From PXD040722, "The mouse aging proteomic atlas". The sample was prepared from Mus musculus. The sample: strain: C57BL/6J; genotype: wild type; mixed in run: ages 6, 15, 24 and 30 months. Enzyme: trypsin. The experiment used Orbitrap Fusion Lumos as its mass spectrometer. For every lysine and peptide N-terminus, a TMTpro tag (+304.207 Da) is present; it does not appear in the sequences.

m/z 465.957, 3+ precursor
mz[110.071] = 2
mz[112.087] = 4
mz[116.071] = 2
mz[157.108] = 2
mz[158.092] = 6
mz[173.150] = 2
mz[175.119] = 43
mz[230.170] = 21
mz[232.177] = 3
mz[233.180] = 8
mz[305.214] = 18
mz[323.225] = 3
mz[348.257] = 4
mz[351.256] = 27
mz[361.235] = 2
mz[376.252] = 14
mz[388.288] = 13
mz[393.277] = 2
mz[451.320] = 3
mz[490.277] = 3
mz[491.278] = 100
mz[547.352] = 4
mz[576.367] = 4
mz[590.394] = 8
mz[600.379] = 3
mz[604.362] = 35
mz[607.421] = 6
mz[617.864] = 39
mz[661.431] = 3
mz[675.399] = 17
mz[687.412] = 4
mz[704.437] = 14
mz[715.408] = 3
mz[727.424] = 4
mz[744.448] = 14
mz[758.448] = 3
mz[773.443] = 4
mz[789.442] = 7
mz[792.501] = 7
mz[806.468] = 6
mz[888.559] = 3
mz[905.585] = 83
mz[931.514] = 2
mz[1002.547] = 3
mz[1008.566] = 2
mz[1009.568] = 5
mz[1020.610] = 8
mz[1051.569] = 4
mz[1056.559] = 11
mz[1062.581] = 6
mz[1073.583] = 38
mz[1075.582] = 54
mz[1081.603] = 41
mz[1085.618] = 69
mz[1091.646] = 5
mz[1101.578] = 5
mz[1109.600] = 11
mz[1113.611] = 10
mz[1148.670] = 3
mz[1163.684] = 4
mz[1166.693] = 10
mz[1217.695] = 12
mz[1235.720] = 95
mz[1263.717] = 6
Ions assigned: 491.278 (b(2)), 905.585 (y(5)), 175.119 (y(1)), 604.362 (b(3)), 305.214 (intact tag), 675.399 (b(4)), 704.437 (y(3)-17), 376.252 (b(1)), 590.394 (y(2)-17), 1020.610 (y(6)), 789.442 (b(5)), 792.501 (y(4)), 158.092 (y(1)-17), 607.421 (y(2)), 112.087 (Imm-R-17), 348.257 (a(1)), 576.367 (a(3)), 888.559 (y(5)-17), 157.108 (y(1)-18), 361.235 (y(3)^2)
Likeliest peptide: ADLANKR
Reliability: firm, 99%
Mods: only the fixed ones
Theoretical neutral mass: 1394.8491 Da
Explained intensity: 40%
Bonds covered: 6 of 6
Measured neutral mass: 1394.849 Da
Order not shown by the fragments: none